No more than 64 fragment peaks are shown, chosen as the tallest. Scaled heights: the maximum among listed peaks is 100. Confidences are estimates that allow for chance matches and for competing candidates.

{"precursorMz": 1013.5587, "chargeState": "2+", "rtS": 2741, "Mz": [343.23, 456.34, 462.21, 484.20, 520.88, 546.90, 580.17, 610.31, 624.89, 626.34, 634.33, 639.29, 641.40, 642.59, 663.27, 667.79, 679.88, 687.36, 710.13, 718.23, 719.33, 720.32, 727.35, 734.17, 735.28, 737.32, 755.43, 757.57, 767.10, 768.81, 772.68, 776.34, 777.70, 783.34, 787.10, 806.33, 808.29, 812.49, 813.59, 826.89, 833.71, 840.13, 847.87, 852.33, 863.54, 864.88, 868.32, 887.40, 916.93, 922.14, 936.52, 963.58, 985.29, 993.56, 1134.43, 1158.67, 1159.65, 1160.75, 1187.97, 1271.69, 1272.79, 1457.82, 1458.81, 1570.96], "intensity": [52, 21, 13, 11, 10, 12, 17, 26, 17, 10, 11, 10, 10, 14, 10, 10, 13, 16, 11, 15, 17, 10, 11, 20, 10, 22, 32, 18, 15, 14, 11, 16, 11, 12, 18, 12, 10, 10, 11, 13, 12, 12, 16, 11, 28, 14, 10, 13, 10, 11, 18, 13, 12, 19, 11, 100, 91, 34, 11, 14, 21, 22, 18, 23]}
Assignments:
| m/z | ion |
|---|---|
| 462.21 | y(4) |
| 776.34 | y(8) |
| 863.54 | y(9) |
| 1158.67 | y(12) |
| 1271.69 | y(13) |
| 1457.82 | y(15) |
| 1570.96 | y(16) |
| 343.23 | b(3) |
| 456.34 | b(4) |
| 755.43 | b(7) |
| 727.35 | a(7) |
| 1159.65 | y(12)+i |
| 1458.81 | y(15)+i |
What it could be:
- DLNILDALPVVSASGVDSLK | 0.90
Chemical formula: C89H152N22O31
Precursor mass error: +1.7 ppm
Matched intensity: 38%
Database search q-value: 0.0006
Precursor neutral mass: 2025.103 Da
Residues the ladder does not order: D1-N3, D6-A7, P9-V11, A13-V16, D17-K20

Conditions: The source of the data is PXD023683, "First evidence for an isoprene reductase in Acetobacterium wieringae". The sample: organism: enrichment culture (Acetobacterium wieringae and Comamonas sp.); material: cells; medium: H2/bicarbonate minimal medium; treatment: isoprene; time: 10 days. The proteins were cleaved with trypsin. MS/MS on Orbitrap Fusion Lumos, fragmentation by HCD. MS2 resolution: low (0.5 m/z tolerance).